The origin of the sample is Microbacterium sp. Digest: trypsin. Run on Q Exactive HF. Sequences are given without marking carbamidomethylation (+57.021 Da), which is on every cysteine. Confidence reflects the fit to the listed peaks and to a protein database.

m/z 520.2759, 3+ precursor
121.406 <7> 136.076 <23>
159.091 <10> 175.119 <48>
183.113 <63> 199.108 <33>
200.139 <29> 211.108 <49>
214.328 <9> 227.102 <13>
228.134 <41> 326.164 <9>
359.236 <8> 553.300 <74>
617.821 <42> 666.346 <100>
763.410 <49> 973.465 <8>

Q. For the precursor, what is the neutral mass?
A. 1557.806 Da, where the mass equals 3 times (m/z − 1.00728).

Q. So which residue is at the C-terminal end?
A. Arginine, R.

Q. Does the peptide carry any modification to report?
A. No, nothing to report.

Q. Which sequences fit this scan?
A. LNPEWRPGSYLAR
ID confidence: confident
Competing matches: none

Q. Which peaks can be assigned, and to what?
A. 553.30 = y9++, 763.41 = y7, 211.11 = b2-NH3, 175.12 = y1, 617.82 = y10++, 228.13 = b2, 199.11 = internal PE-CO, 200.14 = a2, 136.08 = immonium Y, 227.10 = internal PE, 159.09 = immonium W, 359.24 = y3

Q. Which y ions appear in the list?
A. y1, y3, y7, y9 and y10.

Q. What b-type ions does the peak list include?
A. b2.